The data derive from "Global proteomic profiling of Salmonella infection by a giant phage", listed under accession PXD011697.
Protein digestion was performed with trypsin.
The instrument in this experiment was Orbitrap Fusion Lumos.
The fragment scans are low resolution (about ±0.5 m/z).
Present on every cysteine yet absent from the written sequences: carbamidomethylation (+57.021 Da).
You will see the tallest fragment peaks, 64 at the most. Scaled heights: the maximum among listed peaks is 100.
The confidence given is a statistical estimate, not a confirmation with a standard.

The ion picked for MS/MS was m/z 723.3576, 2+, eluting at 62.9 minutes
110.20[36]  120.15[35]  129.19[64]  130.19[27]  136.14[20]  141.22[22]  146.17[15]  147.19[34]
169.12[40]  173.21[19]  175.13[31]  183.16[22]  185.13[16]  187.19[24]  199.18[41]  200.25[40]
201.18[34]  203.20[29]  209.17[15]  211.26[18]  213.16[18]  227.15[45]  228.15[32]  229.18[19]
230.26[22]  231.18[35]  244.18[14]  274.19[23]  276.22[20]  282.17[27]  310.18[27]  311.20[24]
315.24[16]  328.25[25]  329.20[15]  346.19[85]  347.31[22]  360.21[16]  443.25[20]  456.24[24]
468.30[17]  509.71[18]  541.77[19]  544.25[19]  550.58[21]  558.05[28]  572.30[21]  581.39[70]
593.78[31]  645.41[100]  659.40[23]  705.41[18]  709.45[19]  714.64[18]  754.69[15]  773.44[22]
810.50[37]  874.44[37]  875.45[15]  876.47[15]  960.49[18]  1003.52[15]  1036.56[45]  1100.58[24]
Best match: (+26)-FGDPETQPIM(ox)LR
Est. probability: 0.80
Next best: none
Fragment matches: 175.13 = y1, 645.41 = y5, 773.44 = y6, 874.44 = y7, 1003.52 = y8, 1100.58 = y9, 231.18 = b2, 346.19 = b3, 443.25 = b4, 572.30 = b5, 213.16 = b2-18, 328.25 = b3-18, 146.17 = a1, 203.20 = a2, 544.25 = a5, 714.64 = p-18^2, 120.15 = F immonium, 875.45 = y7 13C